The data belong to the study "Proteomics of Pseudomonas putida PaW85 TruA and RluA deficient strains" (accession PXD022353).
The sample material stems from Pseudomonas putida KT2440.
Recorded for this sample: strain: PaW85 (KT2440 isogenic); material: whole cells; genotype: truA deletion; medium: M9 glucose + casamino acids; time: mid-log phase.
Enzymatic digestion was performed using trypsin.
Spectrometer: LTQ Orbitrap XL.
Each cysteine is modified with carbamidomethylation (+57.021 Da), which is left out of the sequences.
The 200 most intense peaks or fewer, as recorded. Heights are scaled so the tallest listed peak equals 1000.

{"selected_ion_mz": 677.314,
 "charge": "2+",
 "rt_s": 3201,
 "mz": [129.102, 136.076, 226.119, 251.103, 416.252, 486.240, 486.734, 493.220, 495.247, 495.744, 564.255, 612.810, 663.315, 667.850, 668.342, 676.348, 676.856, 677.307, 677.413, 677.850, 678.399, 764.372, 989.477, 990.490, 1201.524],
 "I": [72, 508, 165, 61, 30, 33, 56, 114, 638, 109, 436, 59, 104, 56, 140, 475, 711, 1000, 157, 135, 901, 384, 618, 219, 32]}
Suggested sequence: YSNPQTVAACSR
Probability correct: 99%
PTMs: only the fixed ones
Calculated mass: 1352.6143 Da
Explained intensity: 48%
Bond coverage: 6 of 11
Protein's organism: Pseudomonas putida
Order taken from the database: Y1-S2, P4-Q5, A9-R12
Assigned peaks: 136.076 Imm-Y, 226.119 PQ internal, 251.103 b2, 486.240 y9-H2O++, 486.734 y9-NH3++, 493.220 y4, 495.247 y9++, 495.744 y9++ isotope, 564.255 y5, 663.315 y6, 764.372 y7, 989.477 y9, 990.490 y9 isotope